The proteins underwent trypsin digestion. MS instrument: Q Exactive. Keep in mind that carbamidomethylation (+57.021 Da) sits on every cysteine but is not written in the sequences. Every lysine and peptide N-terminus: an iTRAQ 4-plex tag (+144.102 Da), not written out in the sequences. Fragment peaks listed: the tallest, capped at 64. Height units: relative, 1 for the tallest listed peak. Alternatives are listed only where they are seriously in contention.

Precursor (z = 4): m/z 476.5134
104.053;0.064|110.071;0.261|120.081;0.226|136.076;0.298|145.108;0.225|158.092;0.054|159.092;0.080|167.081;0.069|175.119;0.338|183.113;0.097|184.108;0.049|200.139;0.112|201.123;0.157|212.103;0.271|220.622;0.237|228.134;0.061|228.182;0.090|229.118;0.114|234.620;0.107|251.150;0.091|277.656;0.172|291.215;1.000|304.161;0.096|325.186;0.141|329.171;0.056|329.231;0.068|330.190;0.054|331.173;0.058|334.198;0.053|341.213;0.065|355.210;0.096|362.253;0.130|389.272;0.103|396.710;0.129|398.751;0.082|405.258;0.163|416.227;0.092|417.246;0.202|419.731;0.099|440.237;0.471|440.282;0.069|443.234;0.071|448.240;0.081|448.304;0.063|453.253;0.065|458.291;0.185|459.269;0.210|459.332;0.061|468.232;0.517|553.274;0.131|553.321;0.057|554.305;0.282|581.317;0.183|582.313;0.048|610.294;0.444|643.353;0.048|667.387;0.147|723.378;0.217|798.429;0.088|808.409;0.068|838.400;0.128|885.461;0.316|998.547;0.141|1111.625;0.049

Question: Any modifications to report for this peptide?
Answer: No reportable modification.

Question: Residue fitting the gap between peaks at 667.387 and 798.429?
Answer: The observed gap, 131.042, agrees with the residue mass of methionine (M), 131.040.

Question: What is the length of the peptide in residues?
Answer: 15 residues in total.

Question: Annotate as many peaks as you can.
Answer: y1 175.119; y2 304.161; y3 417.246; y4 554.305; y4(2+) 277.656; y5 667.387; y5(2+) 334.198; y6 798.429; y7 885.461; y7(2+) 443.234; y8 998.547; y9 1111.625; b2 331.173; b3 468.232; b3(2+) 234.620; b4 581.317; b6(2+) 396.710; b7(2+) 453.253; y1-NH3 158.092; a3 440.237; a4 553.321; internal LPN 325.186; imm. M 104.053; imm. H 110.071; whole tag 145.108

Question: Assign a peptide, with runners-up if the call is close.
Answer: {"EGHLPNLLSMIHIER": "99%"}